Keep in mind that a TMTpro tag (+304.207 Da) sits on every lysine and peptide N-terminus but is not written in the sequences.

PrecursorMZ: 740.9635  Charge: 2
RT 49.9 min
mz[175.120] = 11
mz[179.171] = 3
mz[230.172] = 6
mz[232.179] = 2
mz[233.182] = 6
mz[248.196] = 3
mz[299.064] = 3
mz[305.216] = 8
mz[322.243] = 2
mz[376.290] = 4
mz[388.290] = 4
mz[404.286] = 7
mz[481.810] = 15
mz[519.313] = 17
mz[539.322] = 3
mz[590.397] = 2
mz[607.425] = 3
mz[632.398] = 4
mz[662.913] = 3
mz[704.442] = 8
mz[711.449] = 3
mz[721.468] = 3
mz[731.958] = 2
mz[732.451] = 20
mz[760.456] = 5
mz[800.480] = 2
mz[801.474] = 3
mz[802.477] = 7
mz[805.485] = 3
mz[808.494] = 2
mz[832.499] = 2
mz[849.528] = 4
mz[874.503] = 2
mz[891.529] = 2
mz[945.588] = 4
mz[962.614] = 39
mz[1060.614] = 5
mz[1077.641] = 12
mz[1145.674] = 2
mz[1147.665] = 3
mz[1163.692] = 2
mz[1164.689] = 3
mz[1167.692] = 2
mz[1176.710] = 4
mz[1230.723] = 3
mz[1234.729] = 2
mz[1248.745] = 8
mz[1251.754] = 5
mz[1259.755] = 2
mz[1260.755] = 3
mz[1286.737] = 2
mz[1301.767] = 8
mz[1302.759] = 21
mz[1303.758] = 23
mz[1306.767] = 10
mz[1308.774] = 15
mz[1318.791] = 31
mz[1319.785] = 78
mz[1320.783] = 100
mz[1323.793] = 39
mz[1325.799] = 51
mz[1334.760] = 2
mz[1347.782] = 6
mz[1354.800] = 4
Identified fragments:
175.120 → y1
607.425 → y2
721.468 → y3
849.528 → y4
962.614 → y5
481.810 → y5^2+
1077.641 → y6
539.322 → y6^2+
404.286 → b1
519.313 → b2
632.398 → b3
760.456 → b4
874.503 → b5
590.397 → y2-NH3
704.442 → y3-NH3
832.499 → y4-NH3
945.588 → y5-NH3
1060.614 → y6-NH3
376.290 → a1
731.958 → p-H2O^2+
732.451 → p-NH3^2+
305.216 → cleaved tag
Rank 1: VDIQNKR
Match confidence: 99%
Molecular formula: C52[13C]14H115N15[15N]4O18
Calculated monoisotopic mass: 1479.9019 Da
Precursor error: +7.1 ppm
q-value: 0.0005
Protein's organism: Mus musculus
Neutral mass: 1479.912 Da

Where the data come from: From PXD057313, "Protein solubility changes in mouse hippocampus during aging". This one is from Mus musculus. The enzyme used for digestion was trypsin. Instrument: Orbitrap Exploris 480 (fragmentation by HCD).